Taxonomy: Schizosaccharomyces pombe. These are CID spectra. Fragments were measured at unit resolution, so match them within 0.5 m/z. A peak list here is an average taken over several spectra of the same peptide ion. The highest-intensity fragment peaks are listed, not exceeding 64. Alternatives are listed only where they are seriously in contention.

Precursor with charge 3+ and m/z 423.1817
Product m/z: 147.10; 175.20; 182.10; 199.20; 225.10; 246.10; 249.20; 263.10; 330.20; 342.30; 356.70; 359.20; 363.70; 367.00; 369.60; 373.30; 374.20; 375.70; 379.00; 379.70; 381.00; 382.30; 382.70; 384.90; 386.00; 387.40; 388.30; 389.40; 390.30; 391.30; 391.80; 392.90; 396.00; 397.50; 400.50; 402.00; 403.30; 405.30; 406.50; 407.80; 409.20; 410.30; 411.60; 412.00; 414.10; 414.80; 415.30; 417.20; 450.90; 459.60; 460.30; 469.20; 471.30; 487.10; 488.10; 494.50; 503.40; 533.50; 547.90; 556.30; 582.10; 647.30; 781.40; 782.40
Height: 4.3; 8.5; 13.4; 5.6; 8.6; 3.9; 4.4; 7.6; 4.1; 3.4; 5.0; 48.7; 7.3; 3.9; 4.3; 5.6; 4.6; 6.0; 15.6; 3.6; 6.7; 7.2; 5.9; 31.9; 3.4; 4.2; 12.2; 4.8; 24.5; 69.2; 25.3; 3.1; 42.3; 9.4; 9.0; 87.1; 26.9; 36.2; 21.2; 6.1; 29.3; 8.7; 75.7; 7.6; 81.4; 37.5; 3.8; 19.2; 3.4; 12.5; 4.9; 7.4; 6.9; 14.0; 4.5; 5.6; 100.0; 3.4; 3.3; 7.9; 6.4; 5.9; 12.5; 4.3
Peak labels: [(175.20, "y(1) +R"), (409.20, "y(3) +PH"), (556.30, "y(4) +M[+15.9949]"), (781.40, "y(6) +PQ"), (391.30, "y(6)^2"), (459.60, "y(7)^2 +H"), (503.40, "y(8)^2 +S"), (384.90, "y(9)^3 +M[+15.9949]"), (263.10, "b(2) +DM[+15.9949]"), (487.10, "b(4) +SH"), (356.70, "b(6)^2 +PQ"), (417.20, "prec-H2O^3"), (410.30, "y(3) M+1"), (488.10, "b(4) M+1"), (782.40, "y(6) M+1")]
Assignment: DM[+15.9949]SHPQM[+15.9949]PHR
Probability: 99%
Protein match: T-complex protein 1 subunit epsilon (cct5, Q9UTM4); Order not fixed by the main ion series: P5-Q6, P8-H9